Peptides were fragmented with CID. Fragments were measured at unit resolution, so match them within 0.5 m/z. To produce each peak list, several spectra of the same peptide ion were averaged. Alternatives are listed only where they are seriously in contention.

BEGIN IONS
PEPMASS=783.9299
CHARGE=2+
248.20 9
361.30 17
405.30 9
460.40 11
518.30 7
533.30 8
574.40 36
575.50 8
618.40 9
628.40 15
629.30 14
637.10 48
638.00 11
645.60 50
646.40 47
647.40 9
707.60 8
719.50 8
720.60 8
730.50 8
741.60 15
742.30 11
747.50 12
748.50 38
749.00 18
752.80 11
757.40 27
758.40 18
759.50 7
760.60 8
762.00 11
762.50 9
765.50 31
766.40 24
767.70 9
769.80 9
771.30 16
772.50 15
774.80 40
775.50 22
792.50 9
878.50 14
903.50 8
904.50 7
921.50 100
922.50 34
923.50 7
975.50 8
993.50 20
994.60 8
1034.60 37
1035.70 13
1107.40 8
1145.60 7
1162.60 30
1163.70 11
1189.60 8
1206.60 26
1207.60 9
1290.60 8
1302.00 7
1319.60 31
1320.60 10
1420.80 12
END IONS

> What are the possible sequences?
* YLQQLEFANVLTK (almost certain)

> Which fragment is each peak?
921.50 y8, 645.60 y6, 637.10 y11-H2O 2+, 774.80 p-H2O 2+, 1034.60 y9, 574.40 y5, 1319.60 b11, 1162.60 y10, 757.40 b6-H2O, 1206.60 b10, 993.50 b8, 361.30 y3, 628.40 b5-H2O or y6-NH3, 1035.70 y9 isotope, 1420.80 b12, 1163.70 y10 isotope, 460.40 y4, 1320.60 b11 isotope, 1207.60 b10 isotope, 792.50 y7, 618.40 a5, 405.30 b3, 248.20 y2, 994.60 b8 isotope, 903.50 y8-H2O, 1290.60 y11, 975.50 b8-H2O, 533.30 b4, 1189.60 b10-NH3, 575.50 y5 isotope, 1145.60 y10-NH3

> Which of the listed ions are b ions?
b3, b4, b8, b10, b11 and b12.